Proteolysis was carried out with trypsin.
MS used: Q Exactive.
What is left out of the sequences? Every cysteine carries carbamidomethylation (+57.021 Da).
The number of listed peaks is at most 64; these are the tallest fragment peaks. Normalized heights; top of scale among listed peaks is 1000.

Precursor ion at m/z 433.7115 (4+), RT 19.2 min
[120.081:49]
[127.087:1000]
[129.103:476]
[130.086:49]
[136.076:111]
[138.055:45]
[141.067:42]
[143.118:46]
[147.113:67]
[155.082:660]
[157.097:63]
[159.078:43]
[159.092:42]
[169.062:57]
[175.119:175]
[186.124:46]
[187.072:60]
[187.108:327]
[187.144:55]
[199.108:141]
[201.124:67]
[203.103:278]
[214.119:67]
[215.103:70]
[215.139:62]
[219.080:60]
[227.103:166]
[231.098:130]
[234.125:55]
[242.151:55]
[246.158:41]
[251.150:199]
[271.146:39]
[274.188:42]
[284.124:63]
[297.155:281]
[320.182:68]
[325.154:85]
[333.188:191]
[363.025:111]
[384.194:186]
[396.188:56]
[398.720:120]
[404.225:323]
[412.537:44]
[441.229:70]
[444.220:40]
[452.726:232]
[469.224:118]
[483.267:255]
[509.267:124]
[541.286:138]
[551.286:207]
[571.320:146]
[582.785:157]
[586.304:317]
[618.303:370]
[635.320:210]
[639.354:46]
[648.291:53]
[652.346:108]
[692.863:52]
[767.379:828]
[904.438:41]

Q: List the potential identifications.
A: GPEGGVAM[Oxidation]LHPEHAGTR
Confidence in the match: near certain

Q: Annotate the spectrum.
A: 127.087 [a2], 129.103 [internal-GV-CO], 141.067 [internal-GT-H2O], 155.082 [b2], 157.097 [internal-GV], 159.078 [internal-GT], 169.062 [internal-EG-H2O], 175.119 [y1], 187.072 [internal-EG], 199.108 [internal-PE-CO], 214.119 [internal-GGV], 219.080 [internal-AM[Oxidation]], 227.103 [internal-PE], 251.150 [internal-LH], 271.146 [y5++], 284.124 [b3], 333.188 [y3], 384.194 [y7++], 404.225 [y4], 412.537 [y11+++], 452.726 [y8++], 469.224 [internal-AM[Oxidation]LH], 509.267 [y9++], 541.286 [y5], 582.785 [y10++], 586.304 [y11-CH4SO++], 618.303 [y11++], 767.379 [y7], 904.438 [y8]

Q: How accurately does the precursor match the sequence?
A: m/z calculated: 433.7112. Resulting error: +0.6 ppm.

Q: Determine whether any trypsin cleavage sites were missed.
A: No.

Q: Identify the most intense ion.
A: The ion at m/z 127.087 is a2, corresponding to the first 2 residues (GP), charge 1+, minus CO.

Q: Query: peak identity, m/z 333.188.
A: The identity of the m/z 333.188 peak is y3: the last 3 residues (GTR), charge 1+.